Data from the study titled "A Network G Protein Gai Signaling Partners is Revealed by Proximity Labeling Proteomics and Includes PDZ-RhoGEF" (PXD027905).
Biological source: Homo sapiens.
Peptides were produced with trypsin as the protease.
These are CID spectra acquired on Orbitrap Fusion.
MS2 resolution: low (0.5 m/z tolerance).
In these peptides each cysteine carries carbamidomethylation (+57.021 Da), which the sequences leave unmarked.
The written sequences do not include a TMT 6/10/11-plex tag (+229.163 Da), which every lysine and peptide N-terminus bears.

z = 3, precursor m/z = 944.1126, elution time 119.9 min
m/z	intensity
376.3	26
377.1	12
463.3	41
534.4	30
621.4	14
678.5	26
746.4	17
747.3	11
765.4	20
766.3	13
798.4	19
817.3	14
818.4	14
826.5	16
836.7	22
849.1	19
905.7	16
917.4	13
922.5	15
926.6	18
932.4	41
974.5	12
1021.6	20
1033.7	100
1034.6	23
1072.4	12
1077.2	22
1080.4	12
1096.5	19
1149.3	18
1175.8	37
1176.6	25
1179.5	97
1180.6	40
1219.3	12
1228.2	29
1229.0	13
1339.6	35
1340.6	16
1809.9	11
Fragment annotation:
* 376.3 = y1 +K
* 463.3 = y2 +S
* 534.4 = y3 +A
* 621.4 = y4 +S
* 678.5 = y5 +G
* 765.4 = y6 +S
* 836.7 = y7 +A
* 1021.6 = y9 +GQ
* 746.4 = y13++
* 826.5 = y14++ +C
* 917.4 = b6
* 1080.4 = b7 +Y
* 1179.5 = b8 +V
* 1339.6 = b9 +C
* 849.1 = b12++ +PME
* 1809.9 = b13 +L
* 905.7 = b13++
* 1033.7 = b16++ +GQA
* 1077.2 = b17++ +S
* 1149.3 = b19++ +GS
* 1096.5 = b18-H2O++
* 1175.8 = b20-H2O++
* 1219.3 = b21-H2O++
* 1228.2 = b21++ or y21-H2O++
* 766.3 = y6 isotope
* 1180.6 = b8 isotope
* 1340.6 = b9 isotope
Proposed peptides: {"QEDGEEYVCPMELGQASGSASK": "confident, 99%"}
PTMs: only the fixed ones
Bond coverage: 13 of 21
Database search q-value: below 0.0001
Species: Homo sapiens
Precursor neutral mass: 2829.316 Da